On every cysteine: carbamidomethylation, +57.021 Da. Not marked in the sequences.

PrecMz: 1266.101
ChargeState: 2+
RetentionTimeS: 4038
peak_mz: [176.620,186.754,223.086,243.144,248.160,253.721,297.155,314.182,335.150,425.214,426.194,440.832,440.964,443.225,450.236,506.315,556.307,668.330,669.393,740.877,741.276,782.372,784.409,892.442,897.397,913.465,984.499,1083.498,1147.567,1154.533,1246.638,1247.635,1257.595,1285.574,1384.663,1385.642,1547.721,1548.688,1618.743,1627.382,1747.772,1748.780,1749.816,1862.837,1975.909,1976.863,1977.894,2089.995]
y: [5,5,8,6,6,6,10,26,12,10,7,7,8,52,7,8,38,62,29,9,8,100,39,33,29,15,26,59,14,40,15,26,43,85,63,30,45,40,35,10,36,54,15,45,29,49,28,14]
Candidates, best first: {"ANKEILDEAYVMASVDNPHVCR": 0.99}
Intensity explained: 77%
Bond coverage: 15 of 21
Protein match: Epidermal growth factor receptor (EGFR, P00533)
Order not shown by the fragments: A1-K3, S14-V15, P18-V20, C21-R22
Annotation: 782.372: y6, 1285.574: y11, 1384.663: y12, 668.330: y5, 1083.498: y9, 1748.780: y15 isotope, 443.225: b4, 1547.721: y13, 1862.837: y16, 1257.595: prec-NH3++, 1154.533: y10, 784.409: b7, 556.307: b5, 1747.772: y15, 1618.743: y14, 1975.909: y17, 897.397: y7, 669.393: b6, 984.499: b9, 314.182: b3, 1246.638: b11, 913.465: b8, 1749.816: b16, 1147.567: b10, 335.150: y2, 297.155: b3-NH3, 425.214: b4-H2O, 426.194: b4-NH3, 243.144: int(NK)

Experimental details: Sample source (organism): Homo sapiens. Sample conditions: material: cells; genotype: EGFR S1039A; extract: EGFR immunoprecipitate; method: AP-MS, Q Exactive. The enzyme used for digestion was trypsin. Fragmentation was carried out by HCD.